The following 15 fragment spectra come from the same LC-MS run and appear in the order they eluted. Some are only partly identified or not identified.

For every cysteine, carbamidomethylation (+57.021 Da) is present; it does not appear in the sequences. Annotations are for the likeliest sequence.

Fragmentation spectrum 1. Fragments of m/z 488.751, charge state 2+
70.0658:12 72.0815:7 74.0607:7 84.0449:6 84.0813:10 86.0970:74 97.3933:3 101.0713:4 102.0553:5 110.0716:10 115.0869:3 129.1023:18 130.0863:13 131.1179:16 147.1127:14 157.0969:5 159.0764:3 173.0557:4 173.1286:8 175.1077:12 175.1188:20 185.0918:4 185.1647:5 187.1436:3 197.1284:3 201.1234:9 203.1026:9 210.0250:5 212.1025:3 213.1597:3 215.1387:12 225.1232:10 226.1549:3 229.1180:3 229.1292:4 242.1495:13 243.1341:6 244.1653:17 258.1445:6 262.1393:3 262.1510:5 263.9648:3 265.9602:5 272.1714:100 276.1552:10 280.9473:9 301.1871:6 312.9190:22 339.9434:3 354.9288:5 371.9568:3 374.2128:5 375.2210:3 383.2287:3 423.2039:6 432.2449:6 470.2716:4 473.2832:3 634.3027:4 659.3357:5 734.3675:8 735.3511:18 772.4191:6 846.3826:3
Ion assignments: 147.11: y1 +K; 244.17: y2 +P; 432.24: y4 +TS; 634.30: y6 +SD; 735.35: y7 +T; 242.15: b2 +LQ; 129.10: y1-H2O; 130.09: y1-NH3; 226.15: y2-H2O; 846.38: y8-NH3; 423.20: y8-H2O++; 225.12: b2-NH3; 70.07: P immonium; 74.06: T immonium; 84.04: Q-NH3 immonium; 84.08: K-NH3 immonium; 86.10: L/I immonium; 101.07: Q immonium
Best candidate: LQTSDTSPK - 85%; or another sequence or form - 15%

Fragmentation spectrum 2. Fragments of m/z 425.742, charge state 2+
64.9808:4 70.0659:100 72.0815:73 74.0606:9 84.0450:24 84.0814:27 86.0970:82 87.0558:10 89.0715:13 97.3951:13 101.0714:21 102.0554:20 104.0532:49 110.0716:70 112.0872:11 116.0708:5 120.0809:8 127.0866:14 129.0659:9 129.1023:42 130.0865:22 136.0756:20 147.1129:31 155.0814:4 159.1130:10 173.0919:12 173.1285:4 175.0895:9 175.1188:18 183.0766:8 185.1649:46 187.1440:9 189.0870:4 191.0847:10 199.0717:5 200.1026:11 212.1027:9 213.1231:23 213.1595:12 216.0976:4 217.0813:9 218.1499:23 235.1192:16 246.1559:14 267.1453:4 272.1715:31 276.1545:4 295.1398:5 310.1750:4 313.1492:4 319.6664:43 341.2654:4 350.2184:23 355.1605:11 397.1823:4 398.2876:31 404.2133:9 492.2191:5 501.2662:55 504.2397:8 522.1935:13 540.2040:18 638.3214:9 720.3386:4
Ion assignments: 147.11: y1 +K; 218.15: y2 +A; 404.21: y4 +GE; 501.27: y5 +P; 638.32: y6 +H; 319.67: y6++; 213.16: b2 +LV; 350.22: b3 +H; 129.10: y1-H2O; 130.09: y1-NH3; 185.16: a2; 127.09: int. PG-CO; 155.08: int. PG; 235.12: int. HP; 355.16: int. PGEA; 70.07: P immonium; 72.08: V immonium; 84.05: E-H2O immonium; 84.08: K-NH3 immonium; 86.10: L/I immonium; 102.06: E immonium; 110.07: H immonium
Best candidate: LVHPGEAK - 70%; or another sequence or form - 30%

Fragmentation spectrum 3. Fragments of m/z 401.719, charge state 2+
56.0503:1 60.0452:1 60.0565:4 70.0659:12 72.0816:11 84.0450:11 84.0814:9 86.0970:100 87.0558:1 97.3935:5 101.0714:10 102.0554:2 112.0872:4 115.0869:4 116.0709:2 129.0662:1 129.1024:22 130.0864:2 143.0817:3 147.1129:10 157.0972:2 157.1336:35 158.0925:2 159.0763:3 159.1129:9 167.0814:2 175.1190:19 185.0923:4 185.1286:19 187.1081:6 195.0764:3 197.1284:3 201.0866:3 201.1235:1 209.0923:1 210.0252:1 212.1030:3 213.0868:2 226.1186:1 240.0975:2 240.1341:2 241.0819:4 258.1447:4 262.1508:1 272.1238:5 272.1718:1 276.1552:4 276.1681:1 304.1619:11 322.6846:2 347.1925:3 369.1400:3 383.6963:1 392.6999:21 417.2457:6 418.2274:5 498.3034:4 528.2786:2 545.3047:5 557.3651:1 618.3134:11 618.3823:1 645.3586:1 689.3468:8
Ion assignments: 147.11: y1 +K; 276.16: y2 +E; 347.19: y3 +A; 418.23: y4 +A; 618.31: y6 +AE; 689.35: y7 +A; 185.13: b2 +LA; 129.10: y1-H2O; 130.09: y1-NH3; 258.14: y2-H2O; 157.13: a2; 115.09: int. AA-CO; 143.08: int. AA; 201.09: int. AE; 272.12: int. AAE; 84.05: E-H2O immonium; 84.08: K-NH3 immonium; 86.10: L/I immonium; 102.06: E immonium
Best candidate: LAAEAAEK - 90%

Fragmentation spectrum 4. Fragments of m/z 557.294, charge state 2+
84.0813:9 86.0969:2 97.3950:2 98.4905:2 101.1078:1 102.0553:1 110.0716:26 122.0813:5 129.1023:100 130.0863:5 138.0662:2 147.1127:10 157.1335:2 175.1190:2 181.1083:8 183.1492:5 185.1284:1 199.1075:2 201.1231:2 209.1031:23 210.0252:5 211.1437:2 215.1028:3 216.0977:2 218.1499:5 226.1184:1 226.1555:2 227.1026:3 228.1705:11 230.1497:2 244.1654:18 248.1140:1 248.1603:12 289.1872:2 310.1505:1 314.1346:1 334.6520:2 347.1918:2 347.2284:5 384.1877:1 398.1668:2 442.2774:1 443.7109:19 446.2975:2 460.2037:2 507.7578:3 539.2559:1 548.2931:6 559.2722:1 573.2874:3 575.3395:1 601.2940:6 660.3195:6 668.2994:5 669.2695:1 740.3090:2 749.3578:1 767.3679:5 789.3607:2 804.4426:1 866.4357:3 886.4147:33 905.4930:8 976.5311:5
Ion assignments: 147.11: y1 +K; 218.15: y2 +A; 347.19: y3 +E; 573.29: y5 +PE; 660.32: y6 +S; 789.36: y7 +E; 886.41: y8 +P; 443.71: y8++; 507.76: y9++ +K; 228.17: b2 +VK; 129.10: y1-H2O; 130.09: y1-NH3; 201.12: y2-NH3; 211.14: b2-NH3; 548.29: p-H2O++; 314.13: int. PES; 669.27: int. PESPEE; 84.08: K-NH3 immonium; 101.11: K immonium; 102.06: E immonium
Best candidate: VKPESPEEAK - 99%

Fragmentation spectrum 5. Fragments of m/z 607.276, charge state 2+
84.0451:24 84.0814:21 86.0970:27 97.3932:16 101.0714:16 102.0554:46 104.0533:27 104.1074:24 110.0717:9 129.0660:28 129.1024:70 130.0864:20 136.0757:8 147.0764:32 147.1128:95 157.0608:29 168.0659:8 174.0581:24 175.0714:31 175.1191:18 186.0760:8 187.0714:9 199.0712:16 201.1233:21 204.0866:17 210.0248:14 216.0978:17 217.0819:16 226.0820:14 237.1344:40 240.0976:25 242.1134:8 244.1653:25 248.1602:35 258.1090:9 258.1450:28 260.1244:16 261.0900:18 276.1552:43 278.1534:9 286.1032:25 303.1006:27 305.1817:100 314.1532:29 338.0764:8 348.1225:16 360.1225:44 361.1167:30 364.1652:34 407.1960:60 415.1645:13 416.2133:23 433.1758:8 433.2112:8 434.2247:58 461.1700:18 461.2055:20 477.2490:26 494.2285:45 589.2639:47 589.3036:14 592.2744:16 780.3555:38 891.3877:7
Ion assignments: -
Best candidate: not identified

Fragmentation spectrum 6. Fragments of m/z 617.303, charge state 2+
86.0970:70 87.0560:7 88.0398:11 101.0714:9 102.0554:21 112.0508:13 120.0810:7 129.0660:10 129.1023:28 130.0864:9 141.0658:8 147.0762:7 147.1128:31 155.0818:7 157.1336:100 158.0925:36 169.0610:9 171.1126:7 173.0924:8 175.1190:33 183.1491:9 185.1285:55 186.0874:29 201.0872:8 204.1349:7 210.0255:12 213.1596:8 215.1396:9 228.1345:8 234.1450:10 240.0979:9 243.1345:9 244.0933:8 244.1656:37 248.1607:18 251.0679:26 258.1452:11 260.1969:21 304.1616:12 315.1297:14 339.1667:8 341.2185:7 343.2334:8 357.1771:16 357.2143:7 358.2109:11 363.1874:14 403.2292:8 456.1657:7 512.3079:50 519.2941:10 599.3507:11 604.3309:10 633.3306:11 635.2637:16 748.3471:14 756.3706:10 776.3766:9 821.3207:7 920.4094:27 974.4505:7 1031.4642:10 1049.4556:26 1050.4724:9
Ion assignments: 147.11: y1 +K; 248.16: y2 +T; 363.19: y3 +D; 604.33: y5 +QI; 776.38: y7 +GD; 185.13: b2 +AI; 129.10: y1-H2O; 130.09: y1-NH3; 1031.46: y10-H2O; 157.13: a2; 357.18: int. DQI; 86.10: L/I immonium; 88.04: D immonium; 101.07: Q immonium; 102.06: E immonium
Best candidate: AIEGSGDQIDTK - 90%

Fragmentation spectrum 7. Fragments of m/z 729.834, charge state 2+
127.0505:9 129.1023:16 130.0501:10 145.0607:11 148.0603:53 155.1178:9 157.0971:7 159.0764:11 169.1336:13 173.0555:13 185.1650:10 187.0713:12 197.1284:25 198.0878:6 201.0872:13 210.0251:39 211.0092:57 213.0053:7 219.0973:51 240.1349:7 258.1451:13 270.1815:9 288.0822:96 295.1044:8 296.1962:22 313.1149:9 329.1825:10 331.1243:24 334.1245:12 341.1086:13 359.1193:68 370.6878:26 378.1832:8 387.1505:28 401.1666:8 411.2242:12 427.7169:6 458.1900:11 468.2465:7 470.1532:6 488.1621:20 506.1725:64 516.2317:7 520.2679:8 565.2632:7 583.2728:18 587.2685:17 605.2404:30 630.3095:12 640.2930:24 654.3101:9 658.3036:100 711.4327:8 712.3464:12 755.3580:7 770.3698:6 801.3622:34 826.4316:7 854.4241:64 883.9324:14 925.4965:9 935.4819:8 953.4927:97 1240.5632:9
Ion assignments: -
Best candidate: unassigned

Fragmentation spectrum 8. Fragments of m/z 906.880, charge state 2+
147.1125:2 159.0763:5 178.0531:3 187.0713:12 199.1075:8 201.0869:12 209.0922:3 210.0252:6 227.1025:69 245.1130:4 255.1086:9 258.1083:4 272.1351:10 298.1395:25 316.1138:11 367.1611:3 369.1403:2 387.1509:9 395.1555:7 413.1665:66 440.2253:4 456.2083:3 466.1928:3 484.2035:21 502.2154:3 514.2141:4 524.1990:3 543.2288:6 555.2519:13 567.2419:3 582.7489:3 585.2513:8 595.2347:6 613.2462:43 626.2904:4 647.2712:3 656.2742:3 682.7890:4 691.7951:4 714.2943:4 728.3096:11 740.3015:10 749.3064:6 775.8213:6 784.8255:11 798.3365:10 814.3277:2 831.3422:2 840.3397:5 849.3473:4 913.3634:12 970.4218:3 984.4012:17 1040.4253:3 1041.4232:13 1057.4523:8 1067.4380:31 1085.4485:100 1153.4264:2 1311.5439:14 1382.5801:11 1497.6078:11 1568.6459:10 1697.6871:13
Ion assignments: -
Best candidate: no reliable match

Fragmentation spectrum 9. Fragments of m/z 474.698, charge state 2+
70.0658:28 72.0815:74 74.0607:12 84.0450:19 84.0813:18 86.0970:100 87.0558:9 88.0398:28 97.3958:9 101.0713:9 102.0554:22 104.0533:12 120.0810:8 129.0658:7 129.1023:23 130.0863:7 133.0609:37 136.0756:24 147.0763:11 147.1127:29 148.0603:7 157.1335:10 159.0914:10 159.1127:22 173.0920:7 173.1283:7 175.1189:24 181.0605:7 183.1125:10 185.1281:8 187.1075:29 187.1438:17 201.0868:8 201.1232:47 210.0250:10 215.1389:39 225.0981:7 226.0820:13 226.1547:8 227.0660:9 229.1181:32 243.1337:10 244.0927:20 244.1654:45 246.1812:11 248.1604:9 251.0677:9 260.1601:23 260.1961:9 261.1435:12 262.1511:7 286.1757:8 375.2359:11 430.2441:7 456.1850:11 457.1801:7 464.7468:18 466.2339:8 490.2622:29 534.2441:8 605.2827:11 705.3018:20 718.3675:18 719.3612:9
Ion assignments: 147.11: y1 +K; 244.17: y2 +P; 430.24: y3 +W; 705.30: y5 +CD; 244.09: b2 +DQ; 129.10: y1-H2O; 130.09: y1-NH3; 226.15: y2-H2O; 226.08: b2-H2O; 227.07: b2-NH3; 88.04: a1; 70.07: P immonium; 84.05: Q-NH3 immonium; 84.08: K-NH3 immonium; 101.07: Q immonium; 159.09: W immonium
Best candidate: DQCDWPK - 50%; or another sequence or form - 50%

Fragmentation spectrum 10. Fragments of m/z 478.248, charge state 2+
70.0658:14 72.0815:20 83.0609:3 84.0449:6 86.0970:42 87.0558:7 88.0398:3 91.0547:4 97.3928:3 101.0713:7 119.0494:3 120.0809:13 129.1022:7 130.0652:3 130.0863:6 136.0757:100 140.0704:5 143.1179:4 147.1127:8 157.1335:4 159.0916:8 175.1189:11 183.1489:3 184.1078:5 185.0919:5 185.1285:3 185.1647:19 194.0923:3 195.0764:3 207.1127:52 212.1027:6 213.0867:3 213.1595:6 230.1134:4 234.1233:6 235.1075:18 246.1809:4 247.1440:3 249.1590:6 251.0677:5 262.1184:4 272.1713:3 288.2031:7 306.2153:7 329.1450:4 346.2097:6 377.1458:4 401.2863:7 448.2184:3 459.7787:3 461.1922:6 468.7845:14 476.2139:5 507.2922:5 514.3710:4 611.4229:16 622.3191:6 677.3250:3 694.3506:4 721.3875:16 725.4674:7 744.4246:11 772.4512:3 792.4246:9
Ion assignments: 147.11: y1 +K; 246.18: y2 +V; 507.29: y4 +NF; 622.32: y5 +D; 721.39: y6 +V; 792.42: y7 +A; 235.11: b2 +YA; 129.10: y1-H2O; 130.09: y1-NH3; 207.11: a2; 234.12: int. NF-CO; 247.14: int. FV; 262.12: int. NF; 329.15: int. VDN; 377.15: int. DNF; 476.21: int. VDNF; 72.08: V immonium; 87.06: N immonium; 88.04: D immonium; 120.08: F immonium; 136.08: Y immonium
Best candidate: YAVDNFVK - 95%
Probably mixed in: QTNPLLIR, 2+, precursor 477.79. Ions: 175.12: y1; 230.11: b2; 288.20: y2; 401.29: y3; 514.37: y4; 611.42: y5; 725.47: y6

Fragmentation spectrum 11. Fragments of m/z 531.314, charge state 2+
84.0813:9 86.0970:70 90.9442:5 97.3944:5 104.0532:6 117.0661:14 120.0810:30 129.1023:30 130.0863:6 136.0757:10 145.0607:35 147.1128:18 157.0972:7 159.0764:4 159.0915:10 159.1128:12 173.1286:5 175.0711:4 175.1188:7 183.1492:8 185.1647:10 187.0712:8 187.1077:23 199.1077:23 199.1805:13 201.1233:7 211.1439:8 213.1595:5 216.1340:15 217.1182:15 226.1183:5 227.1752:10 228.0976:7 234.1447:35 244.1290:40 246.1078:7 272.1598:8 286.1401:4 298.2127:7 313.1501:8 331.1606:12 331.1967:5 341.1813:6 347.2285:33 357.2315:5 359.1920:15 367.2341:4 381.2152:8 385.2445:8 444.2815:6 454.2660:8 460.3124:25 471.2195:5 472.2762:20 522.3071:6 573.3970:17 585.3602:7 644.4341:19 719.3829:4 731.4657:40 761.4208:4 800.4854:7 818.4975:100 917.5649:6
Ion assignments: -
Best candidate: not identified

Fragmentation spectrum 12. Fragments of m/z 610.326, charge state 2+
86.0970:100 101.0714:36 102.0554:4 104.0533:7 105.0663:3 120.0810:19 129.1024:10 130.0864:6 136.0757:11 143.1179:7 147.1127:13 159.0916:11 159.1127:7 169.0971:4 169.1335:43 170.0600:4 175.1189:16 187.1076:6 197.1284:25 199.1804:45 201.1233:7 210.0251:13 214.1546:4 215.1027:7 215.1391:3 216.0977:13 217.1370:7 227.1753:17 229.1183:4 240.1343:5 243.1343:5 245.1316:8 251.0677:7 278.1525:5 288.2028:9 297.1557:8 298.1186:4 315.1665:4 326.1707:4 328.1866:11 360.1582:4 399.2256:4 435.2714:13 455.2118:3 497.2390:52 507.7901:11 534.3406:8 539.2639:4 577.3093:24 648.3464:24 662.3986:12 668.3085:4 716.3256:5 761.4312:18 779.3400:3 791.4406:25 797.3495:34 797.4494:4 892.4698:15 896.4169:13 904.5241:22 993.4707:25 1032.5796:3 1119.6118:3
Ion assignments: 147.11: y1 +K; 278.15: y2 +M; 539.26: y4 +NF; 668.31: y5 +E; 797.35: y6 +E; 896.42: y7 +V; 993.47: y8 +P; 497.24: y8++; 227.18: b2 +IL; 129.10: y1-H2O; 130.09: y1-NH3; 779.34: y6-H2O; 199.18: a2; 169.13: int. PV-CO; 197.13: int. PV; 201.12: int. VE-CO; 229.12: int. VE; 326.17: int. PVE; 455.21: int. PVEE; 716.33: int. PVEENF; 86.10: L/I immonium; 102.06: E immonium; 104.05: M immonium; 120.08: F immonium
Best candidate: ILPVEENFMK - 95%
Probably mixed in: VSQLEQVFIR, 2+, precursor 609.85. Ions: 175.12: y1; 187.11: b2; 288.20: y2; 315.17: b3; 435.27: y3; 534.34: y4; 662.40: y5; 791.44: y6; 904.52: y7; 1032.58: y8; 1119.61: y9

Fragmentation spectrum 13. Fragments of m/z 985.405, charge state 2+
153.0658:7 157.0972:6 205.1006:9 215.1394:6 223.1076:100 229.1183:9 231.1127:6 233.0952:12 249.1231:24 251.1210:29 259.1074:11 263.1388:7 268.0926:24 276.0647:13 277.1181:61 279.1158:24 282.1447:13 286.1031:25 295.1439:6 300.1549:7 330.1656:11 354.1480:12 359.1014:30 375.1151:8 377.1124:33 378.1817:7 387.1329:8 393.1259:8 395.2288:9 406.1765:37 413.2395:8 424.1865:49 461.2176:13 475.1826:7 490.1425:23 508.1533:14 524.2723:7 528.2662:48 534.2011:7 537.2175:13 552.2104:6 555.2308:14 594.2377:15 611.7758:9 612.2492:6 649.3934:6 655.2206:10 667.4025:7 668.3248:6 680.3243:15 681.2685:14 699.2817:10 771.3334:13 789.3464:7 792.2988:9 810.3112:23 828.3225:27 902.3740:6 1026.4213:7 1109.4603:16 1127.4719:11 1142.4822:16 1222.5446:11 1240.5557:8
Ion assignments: -
Best candidate: unidentified

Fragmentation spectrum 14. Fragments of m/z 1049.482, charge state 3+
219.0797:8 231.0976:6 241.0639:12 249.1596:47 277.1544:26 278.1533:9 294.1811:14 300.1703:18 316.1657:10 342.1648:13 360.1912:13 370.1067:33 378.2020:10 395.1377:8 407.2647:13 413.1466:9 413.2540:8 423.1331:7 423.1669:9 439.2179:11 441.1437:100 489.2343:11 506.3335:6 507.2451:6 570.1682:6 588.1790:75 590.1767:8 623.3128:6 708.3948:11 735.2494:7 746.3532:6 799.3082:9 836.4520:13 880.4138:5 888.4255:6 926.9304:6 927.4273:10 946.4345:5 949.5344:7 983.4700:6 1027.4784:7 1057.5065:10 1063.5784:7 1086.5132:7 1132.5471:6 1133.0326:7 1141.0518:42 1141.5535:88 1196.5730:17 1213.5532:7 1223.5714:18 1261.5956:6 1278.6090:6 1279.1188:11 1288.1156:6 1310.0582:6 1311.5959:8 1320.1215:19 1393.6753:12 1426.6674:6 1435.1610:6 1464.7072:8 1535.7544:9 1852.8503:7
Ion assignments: -
Best candidate: unidentified
Part of the spectrum fits: LYTEPSSTLHQEFADSEM(+15.99)NLQSDVLFK, 3+, precursor 1049.16. Ions: 277.15: b2; 294.18: y2; 378.20: b3; 407.26: y3; 506.33: y4; 507.25: b4; 708.39: y6; 836.45: y7; 949.53: y8; 1063.58: y9

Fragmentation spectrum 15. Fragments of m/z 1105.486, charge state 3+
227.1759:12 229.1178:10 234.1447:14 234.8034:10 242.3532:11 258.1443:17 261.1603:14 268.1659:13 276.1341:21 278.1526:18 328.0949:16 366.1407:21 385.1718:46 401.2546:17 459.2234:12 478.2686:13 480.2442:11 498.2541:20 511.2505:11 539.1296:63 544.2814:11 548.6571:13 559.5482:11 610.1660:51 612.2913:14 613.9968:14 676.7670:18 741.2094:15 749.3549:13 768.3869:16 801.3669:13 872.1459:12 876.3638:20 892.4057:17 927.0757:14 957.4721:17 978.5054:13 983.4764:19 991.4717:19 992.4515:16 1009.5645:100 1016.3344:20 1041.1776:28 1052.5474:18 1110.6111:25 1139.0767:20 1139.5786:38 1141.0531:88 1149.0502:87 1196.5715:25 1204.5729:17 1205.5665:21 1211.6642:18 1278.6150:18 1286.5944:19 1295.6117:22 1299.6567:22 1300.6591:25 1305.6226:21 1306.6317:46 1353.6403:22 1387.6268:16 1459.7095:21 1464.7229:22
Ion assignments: -
Best candidate: unassigned

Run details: Organism: Porites lobata. Proteolysis was carried out with trypsin. Fragmentation by HCD; spectra measured on Q Exactive.